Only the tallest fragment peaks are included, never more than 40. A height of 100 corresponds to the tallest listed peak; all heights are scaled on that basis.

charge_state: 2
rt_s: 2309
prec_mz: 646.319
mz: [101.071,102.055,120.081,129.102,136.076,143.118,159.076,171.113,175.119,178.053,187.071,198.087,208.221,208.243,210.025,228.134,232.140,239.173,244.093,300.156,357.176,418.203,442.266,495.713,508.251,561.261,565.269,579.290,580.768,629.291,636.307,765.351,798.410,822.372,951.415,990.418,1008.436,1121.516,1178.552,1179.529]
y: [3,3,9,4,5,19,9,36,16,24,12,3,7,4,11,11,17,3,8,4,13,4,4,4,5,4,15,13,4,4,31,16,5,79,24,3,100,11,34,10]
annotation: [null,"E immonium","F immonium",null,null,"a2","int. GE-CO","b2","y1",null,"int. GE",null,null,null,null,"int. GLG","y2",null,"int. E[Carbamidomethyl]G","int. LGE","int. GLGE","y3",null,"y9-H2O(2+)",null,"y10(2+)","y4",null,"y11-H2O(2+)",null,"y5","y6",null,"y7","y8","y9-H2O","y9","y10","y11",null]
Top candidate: IGLGEGEAFE[Carbamidomethyl]GR
Chance of being right: 70%
Lower-ranked matches: none

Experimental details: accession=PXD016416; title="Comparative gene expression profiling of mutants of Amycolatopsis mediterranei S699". In terms of species, the sample is from Amycolatopsis mediterranei S699. Sample details: material: cells. Enzyme used for proteolysis: trypsin. Instrument of acquisition: Q Exactive.